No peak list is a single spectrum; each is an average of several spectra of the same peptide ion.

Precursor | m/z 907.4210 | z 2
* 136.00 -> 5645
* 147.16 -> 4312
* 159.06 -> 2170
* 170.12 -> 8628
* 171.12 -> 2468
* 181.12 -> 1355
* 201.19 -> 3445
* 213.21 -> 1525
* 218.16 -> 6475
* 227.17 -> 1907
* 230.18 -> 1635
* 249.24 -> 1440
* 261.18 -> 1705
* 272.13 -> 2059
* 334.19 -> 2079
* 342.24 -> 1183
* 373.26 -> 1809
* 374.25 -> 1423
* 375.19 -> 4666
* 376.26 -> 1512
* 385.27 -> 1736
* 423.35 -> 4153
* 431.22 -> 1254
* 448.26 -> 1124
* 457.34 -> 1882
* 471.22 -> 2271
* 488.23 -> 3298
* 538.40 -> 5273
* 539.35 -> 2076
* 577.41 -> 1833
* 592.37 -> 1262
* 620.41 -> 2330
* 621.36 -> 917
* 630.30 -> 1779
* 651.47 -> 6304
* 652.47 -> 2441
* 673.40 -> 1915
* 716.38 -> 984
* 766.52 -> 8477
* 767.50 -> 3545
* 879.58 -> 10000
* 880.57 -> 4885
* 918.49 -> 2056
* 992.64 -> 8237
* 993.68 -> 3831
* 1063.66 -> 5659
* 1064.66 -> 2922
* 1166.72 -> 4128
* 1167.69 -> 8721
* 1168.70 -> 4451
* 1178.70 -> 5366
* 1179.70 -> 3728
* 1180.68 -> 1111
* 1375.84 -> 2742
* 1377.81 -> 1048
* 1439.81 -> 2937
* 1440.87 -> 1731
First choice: NMENM[+15.9949]DALLDLDYLK
Est. probability: 60%
Other contenders: NM[+15.9949]ENMDALLDLDYLK, 40%
Positional isomers that this scan does not fully resolve.
What each peak is under the best match: 136.00 immonium Y; 147.16 y1; 218.16 a2; 375.19 b3; 376.26 b3 iso1; 423.35 y3; 471.22 b4-H2O; 538.40 y4; 539.35 y4 iso1; 651.47 y5; 652.47 y5 iso1; 766.52 y6; 767.50 y6 iso1; 879.58 y7; 880.57 y7 iso1; 918.49 b8-NH3; 992.64 y8; 993.68 y8 iso1; 1063.66 y9; 1064.66 y9 iso1; 1178.70 y10; 1179.70 y10 iso1; 1439.81 y12; 1440.87 y12 iso1

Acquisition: Organism of origin: Zea mays. The fragmentation method was HCD. Fragment tolerance: 0.5 m/z.